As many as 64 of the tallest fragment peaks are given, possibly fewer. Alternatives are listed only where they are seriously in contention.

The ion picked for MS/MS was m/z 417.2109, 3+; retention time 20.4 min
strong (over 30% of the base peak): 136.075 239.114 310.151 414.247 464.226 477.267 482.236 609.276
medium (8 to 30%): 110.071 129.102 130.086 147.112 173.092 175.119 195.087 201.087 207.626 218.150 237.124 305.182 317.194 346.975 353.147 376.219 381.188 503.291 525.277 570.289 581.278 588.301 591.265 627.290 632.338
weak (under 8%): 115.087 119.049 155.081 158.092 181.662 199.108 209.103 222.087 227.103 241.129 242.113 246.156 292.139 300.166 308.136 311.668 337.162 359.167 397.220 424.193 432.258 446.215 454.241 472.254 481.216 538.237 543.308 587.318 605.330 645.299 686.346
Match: THAATYQTASAK
Assignment confidence: 0.99
Modifications: none
Molecular formula: C53H84N16O19
Precursor error: +0.8 ppm
Protein: PE family protein PE31 (PE31, I6YG87)
Position in protein: 56-67
Measured neutral mass: 1248.611 Da
Annotated peaks:
- 147.11: y1
- 218.15: y2
- 305.18: y3
- 376.22: y4
- 477.27: y5
- 605.33: y6
- 239.11: b2
- 310.15: b3
- 381.19: b4
- 482.24: b5
- 645.30: b6
- 129.10: y1-H2O
- 130.09: y1-NH3
- 587.32: y6-H2O
- 588.30: y6-NH3
- 292.14: b3-H2O
- 464.23: b5-H2O
- 627.29: b6-H2O
- 454.24: a5
- 155.08: int AT-H2O
- 173.09: int AT
- 209.10: int HA
- 110.07: H immonium
- 136.08: Y immonium
Likely co-fragmented peptide: AGAHSAGGPEPAAR, charge 3, m/z 416.87; its peaks: y1 175.12, y2 246.16, y3 317.19, b4 337.16, y4 414.25, b5 424.19, b8 609.28

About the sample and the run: Organism(s): Mycobacterium tuberculosis H37Rv. The enzyme used for digestion was trypsin. Acquisition was done on Orbitrap Eclipse.